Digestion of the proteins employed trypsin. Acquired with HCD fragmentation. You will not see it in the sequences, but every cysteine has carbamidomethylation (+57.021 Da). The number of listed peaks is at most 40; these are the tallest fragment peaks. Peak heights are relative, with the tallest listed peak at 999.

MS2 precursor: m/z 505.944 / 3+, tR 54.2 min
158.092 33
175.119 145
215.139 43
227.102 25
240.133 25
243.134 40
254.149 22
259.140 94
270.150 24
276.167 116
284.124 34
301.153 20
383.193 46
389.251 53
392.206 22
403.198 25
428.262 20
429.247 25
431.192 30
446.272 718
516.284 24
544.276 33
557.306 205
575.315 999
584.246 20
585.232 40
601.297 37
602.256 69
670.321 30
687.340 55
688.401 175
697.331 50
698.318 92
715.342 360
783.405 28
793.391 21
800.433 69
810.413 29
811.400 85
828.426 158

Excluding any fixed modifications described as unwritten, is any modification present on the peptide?
Yes. Reportable: deamidation on Q3.

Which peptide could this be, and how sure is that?
IPQ(+0.98)GFGNLLEGLTR [0.95]

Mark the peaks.
| m/z | ion |
|---|---|
| 158.092 | y1-NH3 |
| 175.119 | y1 |
| 215.139 | internal LT |
| 227.102 | internal PQ(+0.98) |
| 243.134 | internal LE |
| 259.140 | y2-NH3 |
| 276.167 | y2 |
| 284.124 | internal PQ(+0.98)G |
| 389.251 | y3 |
| 428.262 | y4-H2O |
| 429.247 | y4-NH3 |
| 431.192 | internal PQ(+0.98)GF |
| 446.272 | y4 |
| 516.284 | a5 |
| 544.276 | b5 |
| 557.306 | y5-H2O |
| 575.315 | y5 |
| 601.297 | b6 |
| 602.256 | internal PQ(+0.98)GFGN |
| 688.401 | y6 |
| 697.331 | b7-H2O |
| 698.318 | b7-NH3 |
| 715.342 | b7 |
| 800.433 | a8 |
| 810.413 | b8-H2O |
| 811.400 | b8-NH3 |
| 828.426 | b8 |

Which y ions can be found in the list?
y1, y2, y3, y4, y5 and y6.

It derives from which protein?
Sperm surface protein Sp17 (SPA17, Q15506), residues 12 to 25.

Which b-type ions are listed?
b5, b6, b7 and b8.

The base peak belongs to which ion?
The ion y5 gives the peak at m/z 575.315; it corresponds to the last 5 residues (EGLTR), charge 1+.